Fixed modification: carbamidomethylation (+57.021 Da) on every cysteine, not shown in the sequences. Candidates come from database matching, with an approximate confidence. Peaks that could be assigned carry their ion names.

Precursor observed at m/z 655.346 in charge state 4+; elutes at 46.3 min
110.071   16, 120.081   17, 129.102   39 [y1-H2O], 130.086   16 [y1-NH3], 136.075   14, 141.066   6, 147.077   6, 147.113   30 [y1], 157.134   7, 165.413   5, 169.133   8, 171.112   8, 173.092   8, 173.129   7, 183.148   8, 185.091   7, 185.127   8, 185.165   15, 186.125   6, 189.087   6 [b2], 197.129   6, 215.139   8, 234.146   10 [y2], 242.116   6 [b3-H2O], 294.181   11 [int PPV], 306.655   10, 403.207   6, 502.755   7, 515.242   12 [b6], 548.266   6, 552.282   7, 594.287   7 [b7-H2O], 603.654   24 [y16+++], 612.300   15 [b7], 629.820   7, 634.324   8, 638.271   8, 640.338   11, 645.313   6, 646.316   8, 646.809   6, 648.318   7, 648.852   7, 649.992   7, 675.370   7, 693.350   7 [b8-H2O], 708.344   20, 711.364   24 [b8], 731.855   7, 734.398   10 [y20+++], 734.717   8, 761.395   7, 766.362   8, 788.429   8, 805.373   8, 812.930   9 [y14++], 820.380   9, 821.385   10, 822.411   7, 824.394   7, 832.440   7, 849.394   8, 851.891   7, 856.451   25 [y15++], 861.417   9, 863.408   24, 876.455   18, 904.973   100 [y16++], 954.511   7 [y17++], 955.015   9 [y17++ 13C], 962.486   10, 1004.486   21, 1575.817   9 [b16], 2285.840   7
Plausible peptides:
* TSAASPPVVPSAEQPRPIVEEELSK 99%
Modifications: none | Monoisotopic mass: 2617.3599 Da | Matched intensity: 44% | Cleavages seen: 11 of 24 | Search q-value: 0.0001 | Protein match: Protein phosphatase inhibitor 2 (Ppp1r2, Q9DCL8) | Residues: 19-43 | Organism: Mus musculus | Measured neutral mass: 2617.355 Da | Order not shown by the fragments: T1-S2, A3-S5, A12-R16, P17-L23
Probably mixed in: ERFQFPAQVTDVSENAK/3 at m/z 655.99, with y5 548.266, b5 708.344, y8 863.408, y9 962.486

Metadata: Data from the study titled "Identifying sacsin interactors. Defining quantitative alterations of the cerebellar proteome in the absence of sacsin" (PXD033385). Organisms in this study: Homo sapiens and Mus musculus. Sample details: strain: C57BL/6; material: cerebellum; genotype: wild type; extract: whole tissue lysate (8 M urea); method: Orbitrap Exploris 480. Proteolytic enzyme: trypsin. The fragmentation method was HCD.